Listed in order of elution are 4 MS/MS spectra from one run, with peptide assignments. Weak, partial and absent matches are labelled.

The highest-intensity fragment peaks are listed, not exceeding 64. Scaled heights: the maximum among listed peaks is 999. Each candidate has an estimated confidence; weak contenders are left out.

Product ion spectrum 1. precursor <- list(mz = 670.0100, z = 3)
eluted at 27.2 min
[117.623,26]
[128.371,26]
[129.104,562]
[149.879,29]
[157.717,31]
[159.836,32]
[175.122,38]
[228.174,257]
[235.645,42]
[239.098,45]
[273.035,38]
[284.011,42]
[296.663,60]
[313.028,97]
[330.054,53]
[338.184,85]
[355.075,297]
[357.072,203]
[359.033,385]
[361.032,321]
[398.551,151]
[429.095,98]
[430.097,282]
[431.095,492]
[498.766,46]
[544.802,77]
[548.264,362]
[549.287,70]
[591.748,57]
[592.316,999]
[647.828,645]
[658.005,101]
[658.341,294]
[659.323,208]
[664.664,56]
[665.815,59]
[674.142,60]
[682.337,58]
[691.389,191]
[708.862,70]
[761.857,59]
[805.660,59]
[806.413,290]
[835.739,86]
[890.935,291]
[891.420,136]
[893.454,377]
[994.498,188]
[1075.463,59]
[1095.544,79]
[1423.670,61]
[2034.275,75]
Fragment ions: {"129.104": "y1-H2O", "228.174": "b2", "296.663": "y5++", "498.766": "b9-H2O++", "549.287": "b10-H2O++", "592.316": "y5", "659.323": "b12++", "691.389": "y6", "708.862": "b13++", "806.413": "y7", "890.935": "y16++", "893.454": "y8", "994.498": "y9", "1095.544": "y10"}
Peptide call: VKPERSQ(deam)STTSDVPANYK (90%)

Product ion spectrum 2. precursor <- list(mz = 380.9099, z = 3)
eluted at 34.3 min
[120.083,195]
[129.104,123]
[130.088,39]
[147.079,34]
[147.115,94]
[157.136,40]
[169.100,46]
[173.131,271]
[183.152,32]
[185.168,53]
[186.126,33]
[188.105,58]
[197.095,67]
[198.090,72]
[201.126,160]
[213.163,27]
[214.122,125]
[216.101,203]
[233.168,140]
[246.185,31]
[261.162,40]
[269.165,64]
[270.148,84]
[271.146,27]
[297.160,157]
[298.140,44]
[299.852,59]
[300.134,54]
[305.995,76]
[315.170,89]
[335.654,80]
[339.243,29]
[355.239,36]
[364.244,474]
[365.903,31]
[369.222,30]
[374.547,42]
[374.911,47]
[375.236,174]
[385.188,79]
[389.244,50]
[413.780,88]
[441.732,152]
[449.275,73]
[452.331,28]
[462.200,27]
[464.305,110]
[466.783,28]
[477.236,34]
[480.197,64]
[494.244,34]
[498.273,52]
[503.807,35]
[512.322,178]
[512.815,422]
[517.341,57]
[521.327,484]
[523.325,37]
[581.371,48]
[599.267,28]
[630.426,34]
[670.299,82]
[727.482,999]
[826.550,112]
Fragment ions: {"130.088": "y1-NH3", "147.115": "y1", "186.126": "a2", "197.095": "b2-NH3", "214.122": "b2", "297.160": "b3-H2O", "298.140": "b3-NH3", "315.170": "b3", "364.244": "y6++", "374.911": "precursor-H2O+++", "375.236": "precursor-NH3+++", "389.244": "y3", "413.780": "y7++", "464.305": "y8++", "512.322": "y9-H2O++", "512.815": "y9-NH3++", "517.341": "y4", "521.327": "y9++", "630.426": "y5", "727.482": "y6", "826.550": "y7"}
Peptide call: VNTVPLKNKK (99%)

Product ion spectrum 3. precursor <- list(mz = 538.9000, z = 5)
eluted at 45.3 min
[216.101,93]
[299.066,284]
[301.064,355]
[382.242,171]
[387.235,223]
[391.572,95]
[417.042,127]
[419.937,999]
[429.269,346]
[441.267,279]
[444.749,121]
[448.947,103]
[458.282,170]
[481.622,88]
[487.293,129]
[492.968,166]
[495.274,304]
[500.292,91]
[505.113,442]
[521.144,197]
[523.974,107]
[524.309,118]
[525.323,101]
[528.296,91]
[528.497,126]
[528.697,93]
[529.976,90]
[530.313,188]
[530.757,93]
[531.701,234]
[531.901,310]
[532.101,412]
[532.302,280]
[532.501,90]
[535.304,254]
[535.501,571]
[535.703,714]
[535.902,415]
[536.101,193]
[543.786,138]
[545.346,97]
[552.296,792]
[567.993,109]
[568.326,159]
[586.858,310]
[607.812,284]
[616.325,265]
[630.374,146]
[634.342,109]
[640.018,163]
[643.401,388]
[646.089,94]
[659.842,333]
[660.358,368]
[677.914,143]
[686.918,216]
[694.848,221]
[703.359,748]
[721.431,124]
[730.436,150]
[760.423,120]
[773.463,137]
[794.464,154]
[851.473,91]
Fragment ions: {"216.101": "SQ internal", "387.235": "y6++", "391.572": "b9+++", "429.269": "b10+++", "444.749": "y7++", "458.282": "b11+++", "487.293": "b12+++", "495.274": "y8++", "500.292": "b4", "529.976": "b13+++", "530.313": "b8++", "535.304": "precursor-H2O^5", "535.501": "precursor-NH3^5", "535.703": "precursor-NH3^5 isotope", "535.902": "precursor-NH3^5 2nd isotope", "536.101": "precursor-NH3^5 3rd isotope", "543.786": "y9-NH3++", "545.346": "y4", "552.296": "y9++", "567.993": "b14+++", "568.326": "b14+++ isotope", "586.858": "b9++", "607.812": "y10-NH3++", "616.325": "y10++", "640.018": "b16+++", "643.401": "b10++", "659.842": "y11++", "677.914": "b11-H2O++", "686.918": "b11++", "694.848": "y12-NH3++", "703.359": "y12++", "721.431": "b12-H2O++", "730.436": "b12++", "773.463": "y6", "794.464": "b13++"}
Peptide call: TRLEKFRQLLSSQNTDLDELRK (99%)

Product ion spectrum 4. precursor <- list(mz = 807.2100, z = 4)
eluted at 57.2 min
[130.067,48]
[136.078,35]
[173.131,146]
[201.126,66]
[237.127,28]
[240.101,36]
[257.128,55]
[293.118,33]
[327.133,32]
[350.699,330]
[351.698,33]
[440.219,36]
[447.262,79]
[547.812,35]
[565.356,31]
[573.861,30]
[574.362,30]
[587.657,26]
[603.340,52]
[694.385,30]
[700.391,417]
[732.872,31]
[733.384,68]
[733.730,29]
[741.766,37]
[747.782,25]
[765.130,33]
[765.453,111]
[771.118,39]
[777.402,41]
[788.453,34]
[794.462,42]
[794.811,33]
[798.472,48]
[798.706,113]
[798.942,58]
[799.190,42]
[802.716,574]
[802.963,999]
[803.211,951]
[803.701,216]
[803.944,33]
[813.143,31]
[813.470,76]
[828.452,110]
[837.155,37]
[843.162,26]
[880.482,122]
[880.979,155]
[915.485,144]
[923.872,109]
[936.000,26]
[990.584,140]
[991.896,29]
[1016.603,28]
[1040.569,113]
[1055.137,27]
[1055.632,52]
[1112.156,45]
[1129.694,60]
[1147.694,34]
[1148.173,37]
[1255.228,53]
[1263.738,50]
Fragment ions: {"240.101": "b2-NH3", "257.128": "b2", "327.133": "b3-NH3", "350.699": "y6++", "440.219": "b4-NH3", "565.356": "b10-NH3++", "573.861": "b10++", "574.362": "b10++ isotope", "603.340": "y5", "700.391": "y6", "771.118": "b21+++", "802.716": "precursor-H2O++++", "802.963": "precursor-NH3++++", "803.211": "precursor-NH3++++ isotope", "828.452": "y8", "915.485": "y9", "923.872": "y26+++", "990.584": "y28+++", "1016.603": "b9-NH3", "1040.569": "y20++", "1055.137": "b19-NH3++", "1055.632": "b19-NH3++ isotope", "1112.156": "b20-NH3++", "1129.694": "b10-NH3", "1255.228": "b24-NH3++", "1263.738": "b24++"}
Peptide call: QQSLPLRPIIPLVARISDQNASGAPPMTVR (60%)

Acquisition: Taxon: Homo sapiens. Enzyme: trypsin. Fragmentation mode: HCD.